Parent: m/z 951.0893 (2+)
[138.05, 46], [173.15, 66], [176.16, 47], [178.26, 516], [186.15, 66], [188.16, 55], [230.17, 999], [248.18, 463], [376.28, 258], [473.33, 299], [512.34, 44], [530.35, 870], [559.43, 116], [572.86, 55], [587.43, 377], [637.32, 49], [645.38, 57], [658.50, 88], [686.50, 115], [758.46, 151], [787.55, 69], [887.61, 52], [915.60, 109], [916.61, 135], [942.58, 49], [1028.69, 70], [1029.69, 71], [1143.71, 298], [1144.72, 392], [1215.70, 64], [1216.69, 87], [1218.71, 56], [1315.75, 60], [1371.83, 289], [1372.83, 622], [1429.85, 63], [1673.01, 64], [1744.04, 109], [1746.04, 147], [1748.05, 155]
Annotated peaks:
  230.17 tag ion
  530.35 y(3)
  1144.72 b(6) 13C
  587.43 b(1)
  473.33 y(2)
  1143.71 b(6)
  1371.83 b(8)
  376.28 y(1)
  758.46 y(5)
  559.43 a(1)
  686.50 b(2)
  915.60 b(4)
  658.50 a(2)
  1029.69 b(5) 13C
  1028.69 b(5)
  787.55 b(3)
  645.38 y(4)
  887.61 a(4)
  942.58 precursor-NH3^2
  512.34 y(3)-H2O
Top hit: [TMT6plex]-K[TMT6plex]VTQLDLDGPK[TMT6plex]
Certainty: high
Chemical formula: C77[13C]12H152N17[15N]3O24 | Calculated monoisotopic mass: 1900.1602 Da | Mass error: +2.0 ppm | Backbone bonds with an ion: 10 of 10 | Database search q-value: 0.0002

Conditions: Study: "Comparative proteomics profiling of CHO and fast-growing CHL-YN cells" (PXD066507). This one is from Cricetulus griseus. Sample details: tmt channels: CHO-K1-IgG cells, CHL-YN-IgG cells, lung tissue (triplicates); fraction: 12. Cleaved with trypsin. Note that the data were acquired on Orbitrap Fusion Lumos with HCD fragmentation.